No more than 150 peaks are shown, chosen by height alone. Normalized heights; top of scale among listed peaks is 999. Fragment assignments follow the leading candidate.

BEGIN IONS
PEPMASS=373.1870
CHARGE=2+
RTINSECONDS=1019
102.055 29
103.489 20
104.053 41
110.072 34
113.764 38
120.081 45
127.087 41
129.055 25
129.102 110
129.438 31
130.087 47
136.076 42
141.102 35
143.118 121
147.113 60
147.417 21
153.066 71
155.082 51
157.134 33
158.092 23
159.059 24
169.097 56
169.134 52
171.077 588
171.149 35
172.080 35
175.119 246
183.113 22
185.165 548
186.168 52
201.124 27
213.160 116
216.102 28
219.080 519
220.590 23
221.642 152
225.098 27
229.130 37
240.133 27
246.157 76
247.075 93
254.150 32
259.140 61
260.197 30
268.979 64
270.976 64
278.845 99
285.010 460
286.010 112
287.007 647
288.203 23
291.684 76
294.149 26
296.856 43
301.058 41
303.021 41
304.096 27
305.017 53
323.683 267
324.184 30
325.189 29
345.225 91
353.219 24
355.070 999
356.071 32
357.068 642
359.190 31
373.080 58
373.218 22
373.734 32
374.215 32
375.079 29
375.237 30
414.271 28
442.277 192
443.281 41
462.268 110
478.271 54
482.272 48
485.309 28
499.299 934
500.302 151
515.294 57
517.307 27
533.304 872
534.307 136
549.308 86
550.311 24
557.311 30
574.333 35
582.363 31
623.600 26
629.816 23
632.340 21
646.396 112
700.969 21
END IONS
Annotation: y1 175.119 | y2 246.157 | y3 345.225 | y4 442.277 | y4^2 221.642 | y5 499.299 | b2 247.075 | b3 304.096 | y1-17 158.092 | y2-17 229.130 | y5-17 482.272 | a2 219.080 | int GPV 254.150 | int GPVA 325.189 | immonium M 104.053 | y4 13C 443.281 | y5 13C 500.302
ID: DMGPVAR
Probability correct: 95%
Not ruled out: none in contention
Modifications: none; Calculated monoisotopic mass: 744.3589 Da; Intensity explained: 25%; Taxon: Mycobacterium tuberculosis; Measured neutral mass: 744.359 Da; Order not fixed by the main ion series: D1-M2

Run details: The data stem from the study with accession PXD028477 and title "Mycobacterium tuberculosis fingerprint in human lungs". Species listed for the study: Homo sapiens and Mycobacterium tuberculosis H37Rv. Sample conditions: material: exhaled breath condensate; extract: total protein, trypsin digest. Enzyme: trypsin. The spectra were recorded on Q Exactive HF-X.